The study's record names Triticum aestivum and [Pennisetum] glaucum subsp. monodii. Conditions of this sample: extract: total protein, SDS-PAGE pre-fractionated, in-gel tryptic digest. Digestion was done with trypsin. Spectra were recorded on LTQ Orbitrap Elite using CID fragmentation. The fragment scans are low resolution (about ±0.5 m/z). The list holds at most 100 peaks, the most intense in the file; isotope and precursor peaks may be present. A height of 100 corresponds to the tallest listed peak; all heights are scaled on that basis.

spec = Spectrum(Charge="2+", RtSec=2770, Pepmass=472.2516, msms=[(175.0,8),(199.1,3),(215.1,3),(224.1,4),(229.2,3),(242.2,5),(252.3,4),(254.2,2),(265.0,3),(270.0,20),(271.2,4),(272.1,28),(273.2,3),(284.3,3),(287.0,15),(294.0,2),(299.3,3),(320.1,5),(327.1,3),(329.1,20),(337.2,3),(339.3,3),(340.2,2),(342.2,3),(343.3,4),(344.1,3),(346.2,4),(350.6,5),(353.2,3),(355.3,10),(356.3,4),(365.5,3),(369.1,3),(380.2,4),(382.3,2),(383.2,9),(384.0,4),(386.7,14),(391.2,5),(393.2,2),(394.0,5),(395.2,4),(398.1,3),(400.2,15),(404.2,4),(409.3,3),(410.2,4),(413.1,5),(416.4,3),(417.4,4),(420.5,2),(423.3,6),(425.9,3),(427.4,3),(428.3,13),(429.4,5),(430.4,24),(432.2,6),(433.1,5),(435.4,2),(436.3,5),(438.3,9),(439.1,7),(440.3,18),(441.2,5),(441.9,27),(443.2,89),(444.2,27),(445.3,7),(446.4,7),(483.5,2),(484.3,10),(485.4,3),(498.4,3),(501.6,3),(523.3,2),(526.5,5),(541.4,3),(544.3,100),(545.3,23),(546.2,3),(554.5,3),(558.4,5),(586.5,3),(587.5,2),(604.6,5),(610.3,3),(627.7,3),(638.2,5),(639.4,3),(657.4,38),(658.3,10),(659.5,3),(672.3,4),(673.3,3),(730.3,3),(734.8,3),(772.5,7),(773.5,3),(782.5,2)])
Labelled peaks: 272.1 y(2), 443.2 y(4), 544.3 y(5), 657.4 y(6), 329.1 y(6)++, 772.5 y(7), 386.7 y(7)++, 287.0 b(2), 400.2 b(3), 558.4 b(5), 672.3 b(6), 270.0 b(2)-NH3, 383.2 b(3)-NH3, 484.3 b(4)-NH3, 444.2 y(4) 13C, 485.4 b(4)-NH3 13C, 545.3 y(5) 13C, 658.3 y(6) 13C, 773.5 y(7) 13C
Assignment: K(+43.01)DITGNPR (prob. 0.80) or (+43.01)-KDITGNPR (prob. 0.05)
Neutral mass: 942.489 Da